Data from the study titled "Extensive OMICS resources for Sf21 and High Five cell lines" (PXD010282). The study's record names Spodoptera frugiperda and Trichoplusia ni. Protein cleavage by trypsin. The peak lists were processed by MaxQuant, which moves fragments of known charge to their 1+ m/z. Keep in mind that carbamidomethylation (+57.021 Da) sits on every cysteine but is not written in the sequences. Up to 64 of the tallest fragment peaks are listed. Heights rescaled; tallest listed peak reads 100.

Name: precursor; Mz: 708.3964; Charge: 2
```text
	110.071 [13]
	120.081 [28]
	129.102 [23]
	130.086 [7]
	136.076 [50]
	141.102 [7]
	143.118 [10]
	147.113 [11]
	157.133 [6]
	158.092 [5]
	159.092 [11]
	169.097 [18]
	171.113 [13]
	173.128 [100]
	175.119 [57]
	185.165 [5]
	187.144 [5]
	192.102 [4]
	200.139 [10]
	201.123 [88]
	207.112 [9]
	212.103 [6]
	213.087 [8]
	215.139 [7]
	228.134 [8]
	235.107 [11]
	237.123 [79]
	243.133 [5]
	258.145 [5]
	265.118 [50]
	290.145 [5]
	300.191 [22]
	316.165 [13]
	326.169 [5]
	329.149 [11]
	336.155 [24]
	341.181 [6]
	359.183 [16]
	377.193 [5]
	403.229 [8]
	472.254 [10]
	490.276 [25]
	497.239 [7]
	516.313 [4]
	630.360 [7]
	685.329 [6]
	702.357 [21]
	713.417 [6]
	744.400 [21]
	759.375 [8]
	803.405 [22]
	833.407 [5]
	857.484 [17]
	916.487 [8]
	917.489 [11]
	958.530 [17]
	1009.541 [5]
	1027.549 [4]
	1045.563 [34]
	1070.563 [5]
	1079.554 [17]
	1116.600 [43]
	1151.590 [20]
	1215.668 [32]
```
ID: TVVASTLNNLLDR
Certainty: 0.99
Molecular formula: C60H106N18O21; Precursor mass error: +0.2 ppm; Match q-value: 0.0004; Species: Spodoptera frugiperda
Peak labels: 175.119 (y1), 290.145 (y2), 403.229 (y3), 516.313 (y4), 630.360 (y5), 744.400 (y6), 857.484 (y7), 958.530 (y8), 1045.563 (y9), 1116.600 (y10), 1215.668 (y11), 201.123 (b2), 300.191 (b3), 158.092 (y1-NH3), 1027.549 (y9-H2O), 173.128 (a2), 143.118 (VA-CO internal), 171.113 (VA internal), 187.144 (TL-CO internal), 200.139 (LN-CO internal), 215.139 (TL internal), 228.134 (LN internal), 258.145 (VAS internal)